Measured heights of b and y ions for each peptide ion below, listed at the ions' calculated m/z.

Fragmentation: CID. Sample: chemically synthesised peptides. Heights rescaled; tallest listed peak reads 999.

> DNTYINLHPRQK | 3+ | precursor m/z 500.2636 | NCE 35
147.113	1	y(1)+
216.140	2	y(3)++
230.077	185	b(2)+
264.666	17	y(4)++
275.171	2	y(2)+
331.125	66	b(3)+
333.196	19	y(5)++
389.738	29	y(6)++
431.272	22	y(3)+
446.759	137	y(7)++
486.233	10	b(8)++
503.301	93	y(8)++
528.325	131	y(4)+
534.759	1	b(9)++
584.833	514	y(9)++
607.272	8	b(5)+
635.357	999	y(10)++
665.384	23	y(5)+
676.839	86	b(11)++
692.378	7	y(11)++
721.315	3	b(6)+
778.468	8	y(6)+
834.399	1	b(7)+
892.511	1	y(7)+
971.458	1	b(8)+
1005.595	1	y(8)+
1168.659	1	y(9)+

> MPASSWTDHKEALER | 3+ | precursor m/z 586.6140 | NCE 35
175.119	8	y(1)+
209.126	1	y(3)++
229.101	13	b(2)+
300.138	34	b(3)+
304.162	4	y(2)+
309.166	5	y(5)++
373.214	29	y(6)++
387.170	11	b(4)+
417.246	9	y(3)+
441.743	270	y(7)++
474.202	12	b(5)+
488.283	26	y(4)+
499.257	17	y(8)++
507.211	14	b(9)++
549.781	16	y(9)++
571.258	58	b(10)++
617.325	64	y(5)+
635.780	7	b(11)++
642.820	57	y(10)++
660.281	5	b(6)+
671.298	7	b(12)++
686.336	83	y(11)++
729.852	207	y(12)++
745.420	52	y(6)+
761.329	7	b(7)+
765.371	419	y(13)++
792.362	30	b(14)++
813.897	999	y(14)++
876.356	105	b(8)+
882.479	21	y(7)+
997.506	4	y(8)+
1013.415	1	b(9)+
1098.554	2	y(9)+
1454.673	1	b(13)+

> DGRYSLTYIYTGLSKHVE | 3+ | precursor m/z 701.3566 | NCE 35
247.129	171	y(2)+
290.130	26	b(5)++
300.161	28	y(5)++
329.157	36	b(3)+
384.188	241	y(3)+
385.214	137	y(7)++
397.196	38	b(7)++
435.738	263	y(8)++
478.727	250	b(8)++
492.220	73	b(4)+
512.283	176	y(4)+
517.269	282	y(9)++
535.269	306	b(9)++
573.811	120	y(10)++
579.252	124	b(5)+
599.315	401	y(5)+
616.801	137	b(10)++
655.343	152	y(11)++
667.325	260	b(11)++
695.836	60	b(12)++
712.399	145	y(6)+
752.378	108	b(13)++
762.409	38	y(13)++
769.420	999	y(7)+
793.384	353	b(7)+
795.894	105	b(14)++
805.925	35	y(14)++
859.941	117	b(15)++
870.468	856	y(8)+
887.457	160	y(15)++
928.471	386	b(16)++
956.447	933	b(8)+
965.507	19	y(16)++
978.005	197	b(17)++
1033.531	671	y(9)+
1069.531	657	b(9)+
1146.615	65	y(10)+
1232.595	134	b(10)+
1309.679	10	y(11)+
1333.642	57	b(11)+
1390.664	36	b(12)+
1503.748	42	b(13)+
1590.780	16	b(14)+
1718.875	18	b(15)+

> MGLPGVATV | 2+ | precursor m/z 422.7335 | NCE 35
189.069	77	b(2)+
219.134	47	y(2)+
290.171	470	y(3)+
302.153	99	b(3)+
389.239	27	y(4)+
399.206	160	b(4)+
446.261	12	y(5)+
456.228	7	b(5)+
543.314	214	y(6)+
555.296	999	b(6)+
626.333	52	b(7)+
656.398	5	y(7)+
713.419	19	y(8)+
727.381	197	b(8)+

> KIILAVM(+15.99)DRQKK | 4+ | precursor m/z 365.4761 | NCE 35
138.108	3	y(2)++
147.113	48	y(1)+
187.127	21	y(4)+++
202.137	1	y(3)++
225.470	33	y(5)+++
234.681	91	b(4)++
242.186	42	b(2)+
270.199	148	b(5)++
274.481	44	y(6)+++
275.208	17	y(2)+
280.187	153	y(4)++
307.504	499	y(7)+++
319.734	33	b(6)++
331.183	730	y(8)+++
337.701	183	y(5)++
352.879	49	b(9)+++
355.270	999	b(3)+
393.251	22	b(7)++
403.266	21	y(3)+
406.573	65	y(10)+++
411.219	865	y(6)++
438.264	15	b(11)+++
444.267	151	y(11)+++
468.354	829	b(4)+
539.392	345	b(5)+
552.813	222	y(9)++
559.367	33	y(4)+
592.845	17	b(10)++
609.355	7	y(10)++
638.460	26	b(6)+
656.892	1	b(11)++
674.394	2	y(5)+
785.495	1	b(7)+
821.430	1	y(6)+
900.522	1	b(8)+

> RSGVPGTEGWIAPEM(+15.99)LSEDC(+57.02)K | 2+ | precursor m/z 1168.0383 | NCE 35
400.230	112	b(4)+
422.170	35	y(3)+
497.283	22	b(5)+
514.251	35	b(10)++
551.213	39	y(4)+
554.305	27	b(6)+
598.252	39	y(10)++
606.312	33	b(12)++
638.245	229	y(5)+
655.352	14	b(7)+
719.360	14	b(14)++
751.329	105	y(6)+
776.345	52	y(13)++
784.395	163	b(8)+
841.416	62	b(9)+
849.419	98	b(16)++
891.390	173	y(15)++
898.365	126	y(7)+
968.427	141	y(17)++
1014.970	52	b(19)++
1017.961	40	y(18)++
1027.407	129	y(8)+
1027.496	129	b(10)+
1046.472	61	y(19)++
1089.988	20	y(20)++
1094.985	316	b(20)++
1124.460	858	y(9)+
1140.580	855	b(11)+
1195.497	271	y(10)+
1211.617	999	b(12)+
1308.581	82	y(11)+
1308.670	82	b(13)+
1437.712	147	b(14)+
1551.682	174	y(13)+
1697.832	90	b(16)+
1781.772	45	y(15)+
1913.906	24	b(18)+
1935.846	162	y(17)+

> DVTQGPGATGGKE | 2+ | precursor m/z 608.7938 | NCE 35
215.103	81	b(2)+
276.155	28	y(2)+
310.156	1	y(7)++
316.150	84	b(3)+
333.177	43	y(3)+
358.682	7	y(8)++
387.193	6	y(9)++
390.198	128	y(4)+
444.209	61	b(4)+
451.222	53	y(10)++
491.246	243	y(5)+
501.230	126	b(5)+
501.746	999	y(11)++
535.267	108	b(12)++
551.280	36	y(12)++
562.283	42	y(6)+
598.283	5	b(6)+
619.305	16	y(7)+
655.305	17	b(7)+
716.357	305	y(8)+
726.342	137	b(8)+
773.379	689	y(9)+
827.389	105	b(9)+
884.411	81	b(10)+
901.437	146	y(10)+
941.432	55	b(11)+
1002.485	211	y(11)+
1069.527	49	b(12)+
1101.553	1	y(12)+

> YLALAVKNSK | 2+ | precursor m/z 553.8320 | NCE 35
277.155	454	b(2)+
323.698	87	y(6)++
348.188	619	y(3)+
348.192	619	b(3)+
415.758	14	y(8)++
437.263	5	b(8)++
461.276	71	b(4)+
476.283	220	y(4)+
480.779	11	b(9)++
532.313	99	b(5)+
575.351	413	y(5)+
631.381	93	b(6)+
646.388	882	y(6)+
759.472	510	y(7)+
759.476	510	b(7)+
830.509	999	y(8)+
873.519	36	b(8)+
943.594	34	y(9)+
960.551	104	b(9)+

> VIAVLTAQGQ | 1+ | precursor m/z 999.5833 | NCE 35
284.197	11	b(3)+
332.156	18	y(3)+
383.265	57	b(4)+
403.194	32	y(4)+
496.349	95	b(5)+
504.241	183	y(5)+
597.397	173	b(6)+
617.325	197	y(6)+
668.434	516	b(7)+
716.394	151	y(7)+
787.431	157	y(8)+
796.493	999	b(8)+
853.514	690	b(9)+
900.515	1	y(9)+

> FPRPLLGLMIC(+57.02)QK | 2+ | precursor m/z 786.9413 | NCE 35
245.128	15	b(2)+
275.171	67	y(2)+
391.240	31	b(7)++
401.230	165	b(3)+
425.220	51	y(7)++
435.202	320	y(3)+
498.282	69	b(4)+
513.302	136	b(9)++
538.304	60	y(9)++
548.286	240	y(4)+
611.366	183	b(5)+
664.881	288	y(11)++
679.327	434	y(5)+
713.407	537	y(12)++
713.888	537	b(12)++
724.450	966	b(6)+
781.472	49	b(7)+
792.411	37	y(6)+
849.432	221	y(7)+
894.556	469	b(8)+
962.516	109	y(8)+
1025.596	548	b(9)+
1075.600	35	y(9)+
1138.681	999	b(10)+
1172.653	381	y(10)+
1298.711	209	b(11)+
1328.754	66	y(11)+
1425.807	79	y(12)+
1426.770	293	b(12)+